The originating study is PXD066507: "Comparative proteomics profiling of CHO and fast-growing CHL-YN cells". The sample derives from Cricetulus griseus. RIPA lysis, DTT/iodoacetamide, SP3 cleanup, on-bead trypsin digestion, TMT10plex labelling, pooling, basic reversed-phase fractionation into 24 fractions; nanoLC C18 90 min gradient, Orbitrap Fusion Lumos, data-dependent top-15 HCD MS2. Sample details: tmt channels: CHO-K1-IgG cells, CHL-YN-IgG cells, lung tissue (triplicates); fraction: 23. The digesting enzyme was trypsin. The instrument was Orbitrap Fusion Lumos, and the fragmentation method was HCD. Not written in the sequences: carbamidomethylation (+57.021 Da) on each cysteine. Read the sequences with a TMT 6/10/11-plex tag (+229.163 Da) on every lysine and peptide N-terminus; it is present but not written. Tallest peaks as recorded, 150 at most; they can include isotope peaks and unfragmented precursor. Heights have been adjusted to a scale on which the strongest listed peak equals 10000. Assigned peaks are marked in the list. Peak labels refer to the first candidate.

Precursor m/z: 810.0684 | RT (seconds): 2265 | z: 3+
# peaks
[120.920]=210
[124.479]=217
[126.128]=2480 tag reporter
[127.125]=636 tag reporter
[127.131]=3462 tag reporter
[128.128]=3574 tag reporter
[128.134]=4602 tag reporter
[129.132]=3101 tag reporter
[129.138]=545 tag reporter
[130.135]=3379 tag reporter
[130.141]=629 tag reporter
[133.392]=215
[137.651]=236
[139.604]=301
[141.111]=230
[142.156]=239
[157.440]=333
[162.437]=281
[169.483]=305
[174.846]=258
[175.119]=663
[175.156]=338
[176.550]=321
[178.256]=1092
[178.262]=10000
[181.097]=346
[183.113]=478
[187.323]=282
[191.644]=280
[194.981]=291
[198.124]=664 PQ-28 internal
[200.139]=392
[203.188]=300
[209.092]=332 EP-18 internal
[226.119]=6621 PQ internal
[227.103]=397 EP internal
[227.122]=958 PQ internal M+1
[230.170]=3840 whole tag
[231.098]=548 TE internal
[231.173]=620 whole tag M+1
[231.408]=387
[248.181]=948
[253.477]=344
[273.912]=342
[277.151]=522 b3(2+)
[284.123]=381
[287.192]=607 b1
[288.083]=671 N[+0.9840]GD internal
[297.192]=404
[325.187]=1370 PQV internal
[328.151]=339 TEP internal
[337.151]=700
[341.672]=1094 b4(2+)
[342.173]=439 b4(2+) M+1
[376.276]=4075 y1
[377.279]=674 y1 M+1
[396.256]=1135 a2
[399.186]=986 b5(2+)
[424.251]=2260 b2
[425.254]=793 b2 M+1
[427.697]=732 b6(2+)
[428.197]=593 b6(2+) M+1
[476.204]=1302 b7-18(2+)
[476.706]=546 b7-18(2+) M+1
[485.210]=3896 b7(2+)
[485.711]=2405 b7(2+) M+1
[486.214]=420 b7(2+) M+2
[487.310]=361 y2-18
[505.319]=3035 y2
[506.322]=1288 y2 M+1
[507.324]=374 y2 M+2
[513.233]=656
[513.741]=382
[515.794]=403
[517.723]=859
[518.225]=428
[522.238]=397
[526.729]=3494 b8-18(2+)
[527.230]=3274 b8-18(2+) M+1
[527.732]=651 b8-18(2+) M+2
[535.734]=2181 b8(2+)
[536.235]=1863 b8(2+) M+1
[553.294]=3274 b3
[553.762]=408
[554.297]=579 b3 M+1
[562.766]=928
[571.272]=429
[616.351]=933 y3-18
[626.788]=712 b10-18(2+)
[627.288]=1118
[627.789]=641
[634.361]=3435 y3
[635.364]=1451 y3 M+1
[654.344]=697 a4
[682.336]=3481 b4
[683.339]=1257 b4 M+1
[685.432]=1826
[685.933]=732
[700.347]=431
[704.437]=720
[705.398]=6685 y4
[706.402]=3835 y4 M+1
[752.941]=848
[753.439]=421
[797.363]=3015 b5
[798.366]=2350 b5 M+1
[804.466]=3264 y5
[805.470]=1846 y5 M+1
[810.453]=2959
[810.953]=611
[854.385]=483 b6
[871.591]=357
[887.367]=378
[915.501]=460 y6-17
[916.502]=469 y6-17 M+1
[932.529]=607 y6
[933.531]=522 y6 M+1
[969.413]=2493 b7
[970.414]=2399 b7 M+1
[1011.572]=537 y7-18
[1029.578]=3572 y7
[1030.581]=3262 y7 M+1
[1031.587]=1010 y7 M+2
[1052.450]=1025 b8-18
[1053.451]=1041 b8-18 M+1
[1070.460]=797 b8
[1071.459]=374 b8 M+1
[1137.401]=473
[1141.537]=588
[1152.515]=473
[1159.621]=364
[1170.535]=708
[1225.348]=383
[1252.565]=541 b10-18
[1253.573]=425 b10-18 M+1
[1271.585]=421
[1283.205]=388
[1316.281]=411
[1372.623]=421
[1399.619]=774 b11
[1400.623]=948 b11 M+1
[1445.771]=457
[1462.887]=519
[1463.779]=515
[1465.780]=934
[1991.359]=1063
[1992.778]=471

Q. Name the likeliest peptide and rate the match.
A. GHEEN[+0.9840]GDTVTEPQVAEEK (99%)

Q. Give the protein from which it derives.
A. ATP-binding cassette sub-family F member 2 (A0A8C2LNA2), residues 26 to 43 (not unique: other genes encoding it, 2).

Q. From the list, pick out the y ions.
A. y1, y2, y3, y4, y5, y6 and y7.